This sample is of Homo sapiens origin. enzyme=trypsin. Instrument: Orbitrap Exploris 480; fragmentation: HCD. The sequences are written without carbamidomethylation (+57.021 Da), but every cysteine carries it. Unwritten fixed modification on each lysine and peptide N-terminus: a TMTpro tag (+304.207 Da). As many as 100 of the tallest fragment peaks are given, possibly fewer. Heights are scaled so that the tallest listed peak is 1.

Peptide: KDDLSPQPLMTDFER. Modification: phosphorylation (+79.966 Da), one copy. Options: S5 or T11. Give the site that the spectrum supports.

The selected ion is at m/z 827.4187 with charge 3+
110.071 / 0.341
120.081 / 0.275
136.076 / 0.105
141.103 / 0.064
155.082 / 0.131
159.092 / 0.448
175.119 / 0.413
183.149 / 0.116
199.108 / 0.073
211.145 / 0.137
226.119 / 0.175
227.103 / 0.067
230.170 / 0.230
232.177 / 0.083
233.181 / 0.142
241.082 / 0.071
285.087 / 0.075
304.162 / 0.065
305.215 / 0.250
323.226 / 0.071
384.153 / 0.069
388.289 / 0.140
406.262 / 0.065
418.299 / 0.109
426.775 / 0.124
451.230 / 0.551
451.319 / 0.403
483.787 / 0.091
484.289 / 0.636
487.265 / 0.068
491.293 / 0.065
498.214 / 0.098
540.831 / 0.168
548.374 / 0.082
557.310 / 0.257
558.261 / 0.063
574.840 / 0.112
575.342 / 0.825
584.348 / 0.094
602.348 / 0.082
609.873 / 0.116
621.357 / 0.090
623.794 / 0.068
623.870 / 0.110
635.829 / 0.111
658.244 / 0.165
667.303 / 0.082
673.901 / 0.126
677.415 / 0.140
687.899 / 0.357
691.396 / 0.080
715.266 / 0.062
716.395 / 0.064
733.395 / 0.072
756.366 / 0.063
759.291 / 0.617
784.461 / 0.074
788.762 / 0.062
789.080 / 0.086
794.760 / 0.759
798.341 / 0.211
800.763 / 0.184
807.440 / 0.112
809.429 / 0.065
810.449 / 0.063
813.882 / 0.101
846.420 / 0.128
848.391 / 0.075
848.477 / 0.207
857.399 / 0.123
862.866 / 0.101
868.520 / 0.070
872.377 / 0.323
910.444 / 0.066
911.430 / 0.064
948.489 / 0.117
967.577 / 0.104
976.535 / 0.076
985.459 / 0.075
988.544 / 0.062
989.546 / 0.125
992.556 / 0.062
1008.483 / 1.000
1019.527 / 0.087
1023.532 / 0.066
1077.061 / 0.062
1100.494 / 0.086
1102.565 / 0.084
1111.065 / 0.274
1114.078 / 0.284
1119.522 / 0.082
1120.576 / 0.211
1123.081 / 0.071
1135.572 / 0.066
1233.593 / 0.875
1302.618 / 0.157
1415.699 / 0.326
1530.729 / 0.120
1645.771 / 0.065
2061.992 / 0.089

The modification is assigned to S5: KDDLS[+79.9663]PQPLMTDFER. Ion evidence (y6 at 798.341, y8 at 1008.483 and y10 at 1233.593) fits S5, not T11.

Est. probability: 0.99
Ions assigned:
120.081: immonium F
175.119: y1
183.149: int(PL-28)
211.145: int(PL)
226.119: y3^2+
304.162: y2
305.215: cleaved tag
426.775: b2^2+
451.230: y3
484.289: b3^2+
540.831: b4^2+
558.261: int(PLMTD)
575.342: b5-98^2+
623.870: b6-98^2+
667.303: y5
687.899: b7-98^2+
794.760: precursor-98^3+
798.341: y6
872.377: y14^2+
911.430: y7
967.577: b3
1008.483: y8
1119.522: y9-17
1233.593: y10
1302.618: y11-98
1415.699: y12-98
1530.729: y13-98